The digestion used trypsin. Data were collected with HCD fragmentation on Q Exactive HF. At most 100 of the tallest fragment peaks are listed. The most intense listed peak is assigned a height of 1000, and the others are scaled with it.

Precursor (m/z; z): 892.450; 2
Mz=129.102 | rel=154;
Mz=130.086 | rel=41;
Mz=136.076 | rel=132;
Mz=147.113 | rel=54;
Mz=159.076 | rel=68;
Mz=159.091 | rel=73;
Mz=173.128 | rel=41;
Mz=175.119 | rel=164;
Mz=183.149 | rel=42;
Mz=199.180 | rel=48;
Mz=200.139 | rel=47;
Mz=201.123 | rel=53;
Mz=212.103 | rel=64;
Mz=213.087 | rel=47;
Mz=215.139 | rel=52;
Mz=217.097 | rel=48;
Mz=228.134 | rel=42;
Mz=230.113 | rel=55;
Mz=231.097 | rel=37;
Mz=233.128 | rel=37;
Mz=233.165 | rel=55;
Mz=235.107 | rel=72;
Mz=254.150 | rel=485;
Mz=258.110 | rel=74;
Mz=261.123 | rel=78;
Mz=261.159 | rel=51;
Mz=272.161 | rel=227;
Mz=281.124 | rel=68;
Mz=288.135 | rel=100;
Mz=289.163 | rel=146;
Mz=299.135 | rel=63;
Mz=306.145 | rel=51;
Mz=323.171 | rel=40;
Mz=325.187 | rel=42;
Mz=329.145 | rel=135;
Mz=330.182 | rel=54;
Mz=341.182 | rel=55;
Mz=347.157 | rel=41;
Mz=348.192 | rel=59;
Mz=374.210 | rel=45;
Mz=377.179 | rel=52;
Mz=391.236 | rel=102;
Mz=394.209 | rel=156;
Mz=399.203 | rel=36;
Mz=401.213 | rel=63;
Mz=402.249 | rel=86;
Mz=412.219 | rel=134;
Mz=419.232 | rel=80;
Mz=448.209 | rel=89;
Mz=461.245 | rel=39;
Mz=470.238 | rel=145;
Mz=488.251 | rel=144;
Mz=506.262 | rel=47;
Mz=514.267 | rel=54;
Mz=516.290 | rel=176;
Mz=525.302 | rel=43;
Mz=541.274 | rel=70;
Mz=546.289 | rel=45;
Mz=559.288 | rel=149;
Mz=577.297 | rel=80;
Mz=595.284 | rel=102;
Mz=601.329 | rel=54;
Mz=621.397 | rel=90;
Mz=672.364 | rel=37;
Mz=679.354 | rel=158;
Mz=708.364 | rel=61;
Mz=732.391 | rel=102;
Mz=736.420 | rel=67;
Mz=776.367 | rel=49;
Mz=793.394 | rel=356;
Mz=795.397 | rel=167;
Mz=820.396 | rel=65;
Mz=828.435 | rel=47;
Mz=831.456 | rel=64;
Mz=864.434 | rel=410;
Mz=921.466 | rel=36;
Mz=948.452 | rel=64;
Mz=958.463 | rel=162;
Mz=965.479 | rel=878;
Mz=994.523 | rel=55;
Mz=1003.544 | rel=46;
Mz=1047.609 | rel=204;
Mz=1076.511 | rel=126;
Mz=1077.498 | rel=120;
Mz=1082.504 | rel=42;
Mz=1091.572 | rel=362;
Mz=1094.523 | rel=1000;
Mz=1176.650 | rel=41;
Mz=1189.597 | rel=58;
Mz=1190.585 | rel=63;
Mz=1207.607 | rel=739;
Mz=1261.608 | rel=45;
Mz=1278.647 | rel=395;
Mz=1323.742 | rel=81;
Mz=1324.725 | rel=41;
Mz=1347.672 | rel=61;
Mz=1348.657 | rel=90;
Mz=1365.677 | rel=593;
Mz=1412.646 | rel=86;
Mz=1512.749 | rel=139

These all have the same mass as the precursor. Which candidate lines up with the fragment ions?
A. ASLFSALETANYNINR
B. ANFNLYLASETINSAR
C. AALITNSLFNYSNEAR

Candidate A. How many b and y ions does each candidate match? 18 for A, 1 for B and 1 for C.

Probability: 99%
Marked peaks: {"immonium Y": 136.076, "b2": 159.076, "internal-SL-CO": 173.128, "y1": 175.119, "internal-NI-CO": 200.139, "internal-SL": 201.123, "internal-ET-H2O": 213.087, "internal-FS-H2O": 217.097, "internal-NI": 228.134, "internal-ET": 231.097, "internal-LF-CO": 233.165, "internal-FS": 235.107, "b3-H2O": 254.150, "internal-LF": 261.159, "b3": 272.161, "internal-FSA-H2O": 288.135, "y2": 289.163, "internal-FSA": 306.145, "internal-SLF-H2O": 330.182, "internal-SLF": 348.192, "a4": 391.236, "y3": 402.249, "b4": 419.232, "b5-H2O": 488.251, "b5": 506.262, "y4": 516.290, "b6-H2O": 559.288, "b6": 577.297, "y5": 679.354, "y6-NH3": 776.367, "y6": 793.394, "y7": 864.434, "y8-NH3": 948.452, "y8": 965.479, "y9-H2O": 1076.511, "y9-NH3": 1077.498, "y9": 1094.523, "y10-H2O": 1189.597, "y10-NH3": 1190.585, "y10": 1207.607, "y11-NH3": 1261.608, "y11": 1278.647, "y12-H2O": 1347.672, "y12-NH3": 1348.657, "y12": 1365.677, "y13": 1512.749}